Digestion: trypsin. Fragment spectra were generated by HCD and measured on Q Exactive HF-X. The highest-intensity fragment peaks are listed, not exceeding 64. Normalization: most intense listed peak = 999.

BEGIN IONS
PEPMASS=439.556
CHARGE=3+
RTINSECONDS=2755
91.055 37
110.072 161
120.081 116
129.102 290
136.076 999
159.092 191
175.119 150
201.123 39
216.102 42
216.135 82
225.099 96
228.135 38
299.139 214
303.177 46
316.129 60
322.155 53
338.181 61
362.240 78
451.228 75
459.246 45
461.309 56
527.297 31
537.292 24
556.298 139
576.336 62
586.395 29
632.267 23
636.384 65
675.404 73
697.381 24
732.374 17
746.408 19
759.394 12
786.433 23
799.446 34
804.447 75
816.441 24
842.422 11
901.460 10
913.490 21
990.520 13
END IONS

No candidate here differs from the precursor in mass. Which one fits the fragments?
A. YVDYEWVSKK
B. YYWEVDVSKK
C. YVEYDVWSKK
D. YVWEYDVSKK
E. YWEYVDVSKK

B; YYWEVDVSKK.

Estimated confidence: 0.99
Fragment annotation: 362.240 = y3+ | 461.309 = y4+ | 576.336 = y5+ | 675.404 = y6+ | 804.447 = y7+ | 990.520 = y8+ | 129.102 = y1-H2O+ | 786.433 = y7-H2O+ | 299.139 = a2+ | 216.135 = int(SK) | 316.129 = int(WE) | 136.076 = Y immonium | 159.092 = W immonium